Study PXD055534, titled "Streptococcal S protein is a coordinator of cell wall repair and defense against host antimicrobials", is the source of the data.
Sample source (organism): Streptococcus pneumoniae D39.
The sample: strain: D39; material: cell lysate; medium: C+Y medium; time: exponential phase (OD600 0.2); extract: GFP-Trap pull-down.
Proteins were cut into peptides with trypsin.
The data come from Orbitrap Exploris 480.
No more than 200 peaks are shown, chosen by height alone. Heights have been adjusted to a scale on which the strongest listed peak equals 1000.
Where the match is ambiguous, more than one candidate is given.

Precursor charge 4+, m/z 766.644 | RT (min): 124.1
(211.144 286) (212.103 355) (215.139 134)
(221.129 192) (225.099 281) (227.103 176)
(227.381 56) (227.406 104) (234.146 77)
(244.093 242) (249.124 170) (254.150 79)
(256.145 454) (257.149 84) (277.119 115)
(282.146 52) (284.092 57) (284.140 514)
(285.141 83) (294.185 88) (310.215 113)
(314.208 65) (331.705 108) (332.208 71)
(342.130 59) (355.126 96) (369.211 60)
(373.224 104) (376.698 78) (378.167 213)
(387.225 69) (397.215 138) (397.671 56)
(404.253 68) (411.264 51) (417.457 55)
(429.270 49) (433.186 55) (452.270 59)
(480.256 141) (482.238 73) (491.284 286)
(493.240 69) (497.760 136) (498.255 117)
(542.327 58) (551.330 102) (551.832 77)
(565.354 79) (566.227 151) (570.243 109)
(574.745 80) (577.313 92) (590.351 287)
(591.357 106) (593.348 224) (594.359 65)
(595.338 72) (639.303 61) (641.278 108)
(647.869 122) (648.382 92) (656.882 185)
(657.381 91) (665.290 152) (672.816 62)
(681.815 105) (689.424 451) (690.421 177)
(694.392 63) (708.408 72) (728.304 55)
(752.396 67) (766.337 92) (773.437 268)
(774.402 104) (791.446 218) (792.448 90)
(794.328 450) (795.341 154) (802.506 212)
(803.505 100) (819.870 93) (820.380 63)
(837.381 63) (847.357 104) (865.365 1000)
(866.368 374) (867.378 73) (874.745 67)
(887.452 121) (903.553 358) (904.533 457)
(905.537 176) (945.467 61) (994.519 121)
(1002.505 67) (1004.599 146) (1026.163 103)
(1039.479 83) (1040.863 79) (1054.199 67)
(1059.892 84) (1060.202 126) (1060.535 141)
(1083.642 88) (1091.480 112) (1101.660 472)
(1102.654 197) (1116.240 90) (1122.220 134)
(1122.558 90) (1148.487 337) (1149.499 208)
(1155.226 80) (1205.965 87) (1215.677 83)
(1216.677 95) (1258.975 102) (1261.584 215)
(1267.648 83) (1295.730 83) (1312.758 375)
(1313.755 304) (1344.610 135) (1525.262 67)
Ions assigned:
234.146: y2
404.253: y4
491.284: y5
590.351: y6
689.424: y7
802.506: y8
903.553: y9
1004.599: y10
1101.660: y11
551.330: y11(2+)
1312.758: y13
656.882: y13(2+)
225.099: b2
566.227: b5
665.290: b6
794.328: b7
397.671: b7(2+)
865.365: b8
433.186: b8(2+)
1091.480: b10
1148.487: b11
574.745: b11(2+)
1261.584: b12
681.815: b13(2+)
819.870: b15(2+)
387.225: y4-NH3
1083.642: y11-H2O
542.327: y11-H2O(2+)
1295.730: y13-NH3
647.869: y13-H2O(2+)
847.357: b8-H2O
1344.610: b13-H2O
672.816: b13-H2O(2+)
766.337: a7
837.381: a8
211.144: int LP
212.103: int PN
215.139: int IT
221.129: int TF-CO
227.103: int PE
249.124: int TF
277.119: int FE
314.208: int TIV
342.130: int PDE
378.167: int TFE
498.255: int PEGIT
570.243: int PDEVE
641.278: int PDEVEA
551.832: y11(2+) isotope
591.357: y6 isotope
657.381: y13(2+) isotope
803.505: y8 isotope
866.368: b8 isotope
867.378: b8 2nd isotope
1102.654: y11 isotope
1149.499: b11 isotope
1313.755: y13 isotope
Ranking:
1. SHPDEVEAPEGITFELPNPTTIVVSGISK (high)
Modifications: none; Chemical formula: C136H215N33O47; Calculated mass: 3062.5448 Da; Explained intensity: 57%; Cleavages seen: 20 of 28; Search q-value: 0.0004; Species: Streptococcus pneumoniae; Neutral mass: 3062.547 Da; Order not shown by the fragments: S1-H2, P3-E5, P9-E10, F14-E15, P17-N18, G26-I27, S28-K29